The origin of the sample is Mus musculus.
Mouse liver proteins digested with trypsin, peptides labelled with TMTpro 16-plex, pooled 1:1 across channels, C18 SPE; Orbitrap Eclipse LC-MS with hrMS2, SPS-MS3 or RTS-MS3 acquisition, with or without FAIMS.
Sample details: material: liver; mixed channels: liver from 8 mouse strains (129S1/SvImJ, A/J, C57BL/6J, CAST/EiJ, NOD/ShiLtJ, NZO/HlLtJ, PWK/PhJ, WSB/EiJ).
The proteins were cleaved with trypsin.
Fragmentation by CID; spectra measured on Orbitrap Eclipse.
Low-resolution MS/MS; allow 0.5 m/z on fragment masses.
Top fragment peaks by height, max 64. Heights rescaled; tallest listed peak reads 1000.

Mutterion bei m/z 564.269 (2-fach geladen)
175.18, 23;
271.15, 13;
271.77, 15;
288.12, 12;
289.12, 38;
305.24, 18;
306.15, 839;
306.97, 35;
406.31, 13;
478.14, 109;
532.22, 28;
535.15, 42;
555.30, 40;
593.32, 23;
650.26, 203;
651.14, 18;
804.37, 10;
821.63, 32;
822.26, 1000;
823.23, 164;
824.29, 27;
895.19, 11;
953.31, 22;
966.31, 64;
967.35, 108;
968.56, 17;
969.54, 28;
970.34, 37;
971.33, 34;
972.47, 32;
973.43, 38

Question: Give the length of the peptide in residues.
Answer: The peptide is 7 residues long.

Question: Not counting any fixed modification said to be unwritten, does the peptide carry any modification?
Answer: Yes, the peptide has a TMTpro tag on the N-terminus.

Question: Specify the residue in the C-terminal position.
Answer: R (arginine).

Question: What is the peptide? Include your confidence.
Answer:
1) [+304.2071]-TEDGDMR, probability 0.98

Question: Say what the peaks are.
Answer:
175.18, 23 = y1;
271.15, 13 = unknown;
271.77, 15 = unknown;
288.12, 12 = y2-H2O;
289.12, 38 = y2-NH3;
305.24, 18 = unknown;
306.15, 839 = y2;
306.97, 35 = unknown;
406.31, 13 = unknown;
478.14, 109 = y4;
532.22, 28 = unknown;
535.15, 42 = b2;
555.30, 40 = prec-H2O++;
593.32, 23 = y5;
650.26, 203 = b3;
651.14, 18 = b3 M+1;
804.37, 10 = b5-H2O;
821.63, 32 = unknown;
822.26, 1000 = b5;
823.23, 164 = b5 M+1;
824.29, 27 = unknown;
895.19, 11 = unknown;
953.31, 22 = b6;
966.31, 64 = unknown;
967.35, 108 = unknown;
968.56, 17 = unknown;
969.54, 28 = unknown;
970.34, 37 = unknown;
971.33, 34 = unknown;
972.47, 32 = unknown;
973.43, 38 = unknown

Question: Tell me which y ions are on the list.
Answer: y1, y2, y4 and y5.

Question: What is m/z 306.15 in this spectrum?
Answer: m/z 306.15 corresponds to y2, i.e. the last 2 residues (MR), charge 1+.

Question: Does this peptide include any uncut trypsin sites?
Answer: None were missed.